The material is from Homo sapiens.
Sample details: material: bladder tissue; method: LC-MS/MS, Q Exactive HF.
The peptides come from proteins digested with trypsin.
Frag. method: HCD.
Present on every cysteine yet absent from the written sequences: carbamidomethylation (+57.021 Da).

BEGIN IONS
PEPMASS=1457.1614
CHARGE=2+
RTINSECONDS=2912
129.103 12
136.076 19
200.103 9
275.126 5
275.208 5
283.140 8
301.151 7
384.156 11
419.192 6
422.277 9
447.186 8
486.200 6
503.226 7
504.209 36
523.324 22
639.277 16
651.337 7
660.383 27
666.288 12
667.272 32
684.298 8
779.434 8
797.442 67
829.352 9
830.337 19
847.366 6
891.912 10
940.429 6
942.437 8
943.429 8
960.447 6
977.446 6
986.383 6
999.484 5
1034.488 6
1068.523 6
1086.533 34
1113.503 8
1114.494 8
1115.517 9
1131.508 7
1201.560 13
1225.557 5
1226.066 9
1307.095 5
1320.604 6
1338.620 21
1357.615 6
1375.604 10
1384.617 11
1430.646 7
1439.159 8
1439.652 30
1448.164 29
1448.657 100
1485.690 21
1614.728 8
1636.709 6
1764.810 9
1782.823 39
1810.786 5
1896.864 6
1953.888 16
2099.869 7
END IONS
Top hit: QATYGYYLGNPAEFHDSSDHHTFKK (firm, 99%)
Mods: none
Error: -2.5 ppm
Protein match: Reticulocalbin-1 (RCN1, Q15293)
Location: 142-166
Taxon: Homo sapiens
Measured neutral mass: 2912.308 Da
Assignments:
- 129.103: y1-H2O
- 136.076: Y immonium
- 200.103: b2
- 275.126: internal-HH
- 275.208: y2
- 283.140: b3-H2O
- 301.151: b3
- 384.156: internal-YGY
- 422.277: y3
- 447.186: b4-NH3
- 503.226: b5-H2O
- 504.209: b5-NH3
- 523.324: y4
- 660.383: y5
- 666.288: b6-H2O
- 667.272: b6-NH3
- 684.298: b6
- 779.434: y6-H2O
- 797.442: y6
- 829.352: b7-H2O
- 830.337: b7-NH3
- 847.366: b7
- 891.912: y15++
- 940.429: y16-NH3++
- 942.437: b8-H2O
- 943.429: b8-NH3
- 960.447: b8
- 977.446: y17++
- 1068.523: y9-H2O
- 1086.533: y9
- 1113.503: b10-H2O
- 1114.494: b10-NH3
- 1115.517: y19++
- 1131.508: b10
- 1201.560: y10
- 1225.557: y21++
- 1226.066: y21++ M+1
- 1307.095: y22++
- 1320.604: y11-H2O
- 1338.620: y11
- 1357.615: y23++
- 1375.604: b24-NH3++
- 1384.617: y24-NH3++
- 1448.164: p-H2O++
- 1448.657: p-NH3++
- 1485.690: y12
- 1614.728: y13
- 1764.810: y15-H2O
- 1782.823: y15
- 1810.786: b16-NH3
- 1896.864: y16
- 1953.888: y17
- 2099.869: b19-NH3